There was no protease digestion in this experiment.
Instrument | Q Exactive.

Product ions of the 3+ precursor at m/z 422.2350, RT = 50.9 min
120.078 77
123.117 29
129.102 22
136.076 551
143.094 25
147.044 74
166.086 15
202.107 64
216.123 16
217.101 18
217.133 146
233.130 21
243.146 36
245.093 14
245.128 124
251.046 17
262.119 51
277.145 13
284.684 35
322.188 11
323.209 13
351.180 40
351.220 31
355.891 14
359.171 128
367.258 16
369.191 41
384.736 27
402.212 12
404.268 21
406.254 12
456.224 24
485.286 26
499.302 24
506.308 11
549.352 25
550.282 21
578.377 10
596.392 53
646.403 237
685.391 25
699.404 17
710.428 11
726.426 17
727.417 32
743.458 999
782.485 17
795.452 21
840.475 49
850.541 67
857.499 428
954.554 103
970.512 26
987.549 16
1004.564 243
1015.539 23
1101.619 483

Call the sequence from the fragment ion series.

The precursor m/z of 422.2350 at charge 3+ translates to a neutral mass of 1263.683 Da.

y-ion ladder, read starting at the C-terminus, from H2O plus a proton (19.018):
y1 166.086: +147.068 = F
y2 322.188: +156.102 = R
y4 549.352: +227.164 = a gap, perhaps K + V
y5 646.403: +97.051 = P
y6 743.458: +97.055 = P
y7 857.499: +114.041 = N
y8 1004.564: +147.065 = F
y9 1101.619: +97.055 = P
Delta mass, final y ion to intact peptide (MH+): 163.07 = Y

These steps get as far as YPFNPP[227.164 Da]RF, leaving the gaps open.

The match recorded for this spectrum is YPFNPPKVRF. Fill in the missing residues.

- KV: calculated 227.163, observed 227.164
Its calculated mass is 1263.676 Da, and the precursor gives 1263.683.

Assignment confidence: high, 99%
Assignments:
166.09: y(1)+
322.19: y(2)+
549.35: y(4)+
646.40: y(5)+
743.46: y(6)+
857.50: y(7)+
1004.56: y(8)+
1101.62: y(9)+
726.43: y(6)-NH3+
840.48: y(7)-NH3+
987.55: y(8)-NH3+
233.13: a(2)+
217.13: int. PF-CO
245.13: int. PF
262.12: int. FN
323.21: int. PPK
359.17: int. PFN
456.22: int. PFNP
578.38: int. PPKVR
136.08: Y immonium